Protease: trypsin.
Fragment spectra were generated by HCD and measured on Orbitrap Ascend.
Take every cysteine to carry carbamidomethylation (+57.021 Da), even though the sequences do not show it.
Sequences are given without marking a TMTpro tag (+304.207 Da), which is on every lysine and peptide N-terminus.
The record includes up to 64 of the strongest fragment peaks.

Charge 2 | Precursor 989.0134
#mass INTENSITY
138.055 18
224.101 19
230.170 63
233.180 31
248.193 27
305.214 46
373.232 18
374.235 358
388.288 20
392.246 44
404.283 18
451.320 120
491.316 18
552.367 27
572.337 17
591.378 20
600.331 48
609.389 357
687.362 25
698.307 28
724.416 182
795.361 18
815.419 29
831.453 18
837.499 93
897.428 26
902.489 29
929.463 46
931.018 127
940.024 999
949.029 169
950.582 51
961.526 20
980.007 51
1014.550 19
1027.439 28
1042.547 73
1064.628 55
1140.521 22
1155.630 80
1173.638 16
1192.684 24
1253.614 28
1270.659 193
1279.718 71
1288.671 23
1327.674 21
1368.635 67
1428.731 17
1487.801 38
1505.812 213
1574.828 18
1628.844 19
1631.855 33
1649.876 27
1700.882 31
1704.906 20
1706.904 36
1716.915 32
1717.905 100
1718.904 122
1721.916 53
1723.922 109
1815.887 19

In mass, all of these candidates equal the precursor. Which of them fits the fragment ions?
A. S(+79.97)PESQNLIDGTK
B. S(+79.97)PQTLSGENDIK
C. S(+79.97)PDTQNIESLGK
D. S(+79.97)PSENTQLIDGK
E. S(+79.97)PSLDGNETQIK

It is A, S(+79.97)PESQNLIDGTK.

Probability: 99%
Peak assignments: 940.024: prec-98^2, 609.389: y3, 1505.812: y11, 1270.659: b9-98, 724.416: y4, 451.320: y1, 837.499: y5, 1155.630: b8-98, 1042.547: b7-98, 1279.718: y9, 1368.635: b9, 1064.628: y7, 950.582: y6, 980.007: prec-18^2, 600.331: b3-98, 929.463: b6-98, 305.214: tag ion, 1487.801: y11-18, 815.419: b5-98, 1253.614: b8, 698.307: b3, 1027.439: b6, 552.367: y2, 687.362: b4-98, 1192.684: y8, 1140.521: b7, 1327.674: b10-98, 591.378: y3-18, 1428.731: b11-98